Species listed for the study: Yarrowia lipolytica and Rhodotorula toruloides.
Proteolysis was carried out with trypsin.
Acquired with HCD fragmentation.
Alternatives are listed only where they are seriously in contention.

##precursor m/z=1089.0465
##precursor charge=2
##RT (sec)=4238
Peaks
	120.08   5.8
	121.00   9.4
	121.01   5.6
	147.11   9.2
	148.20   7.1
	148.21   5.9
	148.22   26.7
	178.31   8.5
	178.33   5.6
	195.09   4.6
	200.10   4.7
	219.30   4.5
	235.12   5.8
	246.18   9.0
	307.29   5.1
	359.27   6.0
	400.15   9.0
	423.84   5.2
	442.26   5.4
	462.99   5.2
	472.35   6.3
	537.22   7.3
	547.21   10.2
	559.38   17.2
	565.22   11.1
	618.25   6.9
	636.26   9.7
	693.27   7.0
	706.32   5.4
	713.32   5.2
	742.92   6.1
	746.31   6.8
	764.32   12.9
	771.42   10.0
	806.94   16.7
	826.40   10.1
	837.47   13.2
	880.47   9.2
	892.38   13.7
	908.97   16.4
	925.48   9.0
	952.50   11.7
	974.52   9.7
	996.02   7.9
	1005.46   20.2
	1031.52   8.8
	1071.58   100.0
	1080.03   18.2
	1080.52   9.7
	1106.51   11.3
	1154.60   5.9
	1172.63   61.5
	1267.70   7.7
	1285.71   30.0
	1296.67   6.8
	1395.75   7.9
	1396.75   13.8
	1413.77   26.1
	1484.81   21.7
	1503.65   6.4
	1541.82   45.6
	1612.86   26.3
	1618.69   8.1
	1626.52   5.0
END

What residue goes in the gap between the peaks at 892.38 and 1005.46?
Subtraction gives 113.08, which matches the residue mass of leucine or isoleucine (L/I) (113.08).

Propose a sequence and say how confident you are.
DASSGFAGAQITPHYDSLLVK
Estimated confidence: firm
Lower-ranked matches: none

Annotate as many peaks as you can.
{"y9": 1071.58, "y10": 1172.63, "y14": 1541.82, "y11": 1285.71, "y15": 1612.86, "y12": 1413.77, "y13": 1484.81, "b11": 1005.46, "prec-H2O++": 1080.03, "y5": 559.38, "y15++": 806.94, "y17++": 908.97, "y12-NH3": 1396.75, "b10": 892.38, "y7": 837.47, "b9": 764.32, "y18++": 952.50, "b12": 1106.51, "b6": 565.22, "b6-H2O": 547.21, "y14++": 771.42, "b7": 636.26, "prec-NH3++": 1080.52, "y8": 974.52, "y16++": 880.47, "y1": 147.11, "y2": 246.18, "b5-H2O": 400.15, "y20++": 1031.52, "b16": 1618.69, "y19++": 996.02, "y12-H2O": 1395.75, "y11-H2O": 1267.70, "b8": 693.27, "b7-H2O": 618.25, "b9-H2O": 746.31, "y4": 472.35, "y3": 359.27, "int PH": 235.12, "immonium F": 120.08, "int PHYDSL": 713.32, "int AQ": 200.10}